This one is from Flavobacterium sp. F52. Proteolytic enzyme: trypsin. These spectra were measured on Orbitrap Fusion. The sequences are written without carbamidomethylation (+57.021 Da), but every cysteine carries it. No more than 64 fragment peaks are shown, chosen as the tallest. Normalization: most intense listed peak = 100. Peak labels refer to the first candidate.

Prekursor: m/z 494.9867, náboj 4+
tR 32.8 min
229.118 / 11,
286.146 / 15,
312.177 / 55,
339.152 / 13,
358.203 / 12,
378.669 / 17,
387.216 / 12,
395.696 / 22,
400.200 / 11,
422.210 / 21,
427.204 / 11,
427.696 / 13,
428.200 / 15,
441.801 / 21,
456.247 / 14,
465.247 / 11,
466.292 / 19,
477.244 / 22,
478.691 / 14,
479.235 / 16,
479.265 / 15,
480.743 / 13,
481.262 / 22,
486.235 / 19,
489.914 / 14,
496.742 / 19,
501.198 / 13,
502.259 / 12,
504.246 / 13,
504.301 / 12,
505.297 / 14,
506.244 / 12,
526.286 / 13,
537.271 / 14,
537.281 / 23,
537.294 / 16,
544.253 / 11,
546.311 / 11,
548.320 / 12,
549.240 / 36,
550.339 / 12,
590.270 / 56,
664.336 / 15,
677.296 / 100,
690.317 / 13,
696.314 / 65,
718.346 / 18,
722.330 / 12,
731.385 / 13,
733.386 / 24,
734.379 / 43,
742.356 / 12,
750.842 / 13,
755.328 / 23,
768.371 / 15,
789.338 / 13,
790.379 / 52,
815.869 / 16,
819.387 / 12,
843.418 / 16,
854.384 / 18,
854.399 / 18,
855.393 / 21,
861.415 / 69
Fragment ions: b2 229.118 | y2 312.177 | y5^2 339.152 | y6^2 395.696 | y7-18^2 422.210 | y3 427.204 | b7^2 427.696 | internal EIHP 477.244 | b4 479.265 | y8^2 480.743 | y4 590.270 | y5 677.296 | y6 790.379 | y7-18 843.418 | b7 854.384 | y7 861.415
Sequence: VEIHPMM[Oxidation]YVALSYDHR
P(correct): 0.60
Close rivals: VEIHPM[Oxidation]MYVALSYDHR - 0.35
The peaks do not settle the modification site.
Observed mass: 1975.918 Da